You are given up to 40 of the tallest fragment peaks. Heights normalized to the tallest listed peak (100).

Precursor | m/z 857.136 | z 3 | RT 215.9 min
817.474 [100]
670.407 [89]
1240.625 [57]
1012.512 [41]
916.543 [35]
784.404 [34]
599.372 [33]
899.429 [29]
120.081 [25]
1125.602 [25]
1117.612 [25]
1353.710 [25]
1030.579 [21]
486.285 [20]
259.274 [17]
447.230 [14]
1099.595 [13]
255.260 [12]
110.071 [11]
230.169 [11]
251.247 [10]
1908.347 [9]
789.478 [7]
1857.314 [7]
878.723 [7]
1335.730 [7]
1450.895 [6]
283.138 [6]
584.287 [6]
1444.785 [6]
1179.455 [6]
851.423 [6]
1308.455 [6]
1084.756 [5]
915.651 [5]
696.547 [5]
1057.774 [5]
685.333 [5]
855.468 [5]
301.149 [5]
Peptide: [TMT6plex]-QQLAFVNSVIDILDVTHGNTR
Est. probability: 99%
Chemical formula: C110[13C]4H186N31[15N]O35
Calculated mass: 2568.3863 Da
Share of listed intensity explained: 85%
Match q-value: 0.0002
Protein match: VWFA domain-containing protein (MGAL_10B022717, A0A8B6CQI1)
Precursor neutral mass: 2568.386 Da
Order not fixed by the main ion series: Q1-Q2, G18-R21
Peak assignments: 447.23 is y4 | 584.29 is y5 +H | 685.33 is y6 +T | 784.40 is y7 +V | 899.43 is y8 +D | 1012.51 is y9 +L | 1125.60 is y10 +I | 1240.63 is y11 +D | 1353.71 is y12 +I | 486.29 is b2 +[TMT6plex]-QQ | 599.37 is b3 +L | 670.41 is b4 +A | 817.47 is b5 +F | 916.54 is b6 +V | 1030.58 is b7 +N | 1117.61 is b8 +S | 1444.79 is b11 +VID | 1099.60 is b8-H2O | 789.48 is a5 | 283.14 is int VNS-H2O | 301.15 is int VNS | 110.07 is Imm-H | 120.08 is Imm-F | 230.17 is whole tag

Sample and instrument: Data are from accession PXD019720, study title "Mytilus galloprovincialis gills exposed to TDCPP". The sample was sourced from Mytilus galloprovincialis. Sample conditions: run type: fraction series; material: gills; mixed conditions: control, solvent control (acetone) and TDCPP 10 µg/L at 7 and 28 days; extract: high pH reversed-phase peptide fraction; fraction: fraction 7. The protein sample was treated with trypsin for digestion. Spectrometer: LTQ Orbitrap Elite.